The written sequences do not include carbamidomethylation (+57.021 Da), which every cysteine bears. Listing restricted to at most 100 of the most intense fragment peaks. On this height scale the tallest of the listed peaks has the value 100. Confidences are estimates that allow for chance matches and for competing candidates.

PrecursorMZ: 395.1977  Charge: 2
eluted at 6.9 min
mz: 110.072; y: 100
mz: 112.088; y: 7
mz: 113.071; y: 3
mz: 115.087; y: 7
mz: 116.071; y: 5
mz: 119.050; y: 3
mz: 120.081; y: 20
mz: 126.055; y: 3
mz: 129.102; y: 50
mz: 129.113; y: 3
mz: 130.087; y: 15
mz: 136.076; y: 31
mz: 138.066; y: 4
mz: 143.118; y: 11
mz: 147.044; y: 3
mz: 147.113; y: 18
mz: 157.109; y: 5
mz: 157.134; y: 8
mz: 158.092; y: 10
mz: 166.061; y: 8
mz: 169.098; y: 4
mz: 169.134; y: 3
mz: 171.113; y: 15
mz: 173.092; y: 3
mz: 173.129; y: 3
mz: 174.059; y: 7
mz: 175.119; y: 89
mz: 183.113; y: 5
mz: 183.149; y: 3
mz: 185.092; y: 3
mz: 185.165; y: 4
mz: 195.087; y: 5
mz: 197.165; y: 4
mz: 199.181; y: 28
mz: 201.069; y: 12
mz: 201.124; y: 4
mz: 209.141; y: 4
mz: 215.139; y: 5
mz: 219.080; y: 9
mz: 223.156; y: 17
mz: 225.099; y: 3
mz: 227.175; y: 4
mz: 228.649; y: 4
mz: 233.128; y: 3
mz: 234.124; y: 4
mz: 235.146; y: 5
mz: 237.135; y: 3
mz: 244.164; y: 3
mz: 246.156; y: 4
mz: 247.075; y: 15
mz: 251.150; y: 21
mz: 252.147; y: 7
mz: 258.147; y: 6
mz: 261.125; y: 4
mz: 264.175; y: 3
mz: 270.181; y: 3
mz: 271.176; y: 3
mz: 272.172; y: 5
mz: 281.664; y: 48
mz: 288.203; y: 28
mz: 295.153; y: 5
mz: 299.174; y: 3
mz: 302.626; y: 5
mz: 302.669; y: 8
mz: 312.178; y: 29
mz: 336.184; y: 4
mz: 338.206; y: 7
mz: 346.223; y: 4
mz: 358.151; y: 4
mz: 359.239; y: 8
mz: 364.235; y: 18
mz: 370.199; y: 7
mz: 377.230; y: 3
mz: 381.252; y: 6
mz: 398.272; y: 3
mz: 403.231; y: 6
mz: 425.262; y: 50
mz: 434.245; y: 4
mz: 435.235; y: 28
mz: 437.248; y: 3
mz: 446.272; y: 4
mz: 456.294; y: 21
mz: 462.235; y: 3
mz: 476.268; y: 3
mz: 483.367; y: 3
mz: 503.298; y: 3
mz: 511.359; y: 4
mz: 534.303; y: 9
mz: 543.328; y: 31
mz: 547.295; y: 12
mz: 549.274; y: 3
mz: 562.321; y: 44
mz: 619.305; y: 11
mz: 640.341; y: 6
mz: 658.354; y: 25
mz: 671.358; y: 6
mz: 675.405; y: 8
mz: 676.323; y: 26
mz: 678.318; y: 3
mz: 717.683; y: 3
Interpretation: MDSPAIR (confidence 0.90)
PTMs: none
Chemical formula: C32H56N10O11S
Calculated monoisotopic mass: 788.3851 Da
Explained intensity: 23%
Species: Brachypodium distachyon
Residues the ladder does not order: none
Marked peaks: y1 at 175.119, y2 at 288.203, y3 at 359.239, y4 at 456.294, y4 2+ at 228.649, y5 at 543.328, y6 at 658.354, b2 at 247.075, y1-H2O at 157.109, y1-NH3 at 158.092, y2-NH3 at 271.176, y6-H2O at 640.341, a2 at 219.080, imm(R-NH3) at 112.088, imm(R) at 129.113

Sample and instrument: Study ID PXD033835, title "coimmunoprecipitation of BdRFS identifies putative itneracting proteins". Source organism: Brachypodium distachyon. Recorded for this sample: material: leaf; health: healthy; extract: co-immunoprecipitation eluate, in-gel trypsin digest. Digested with trypsin. Instrument: Q Exactive HF, HCD.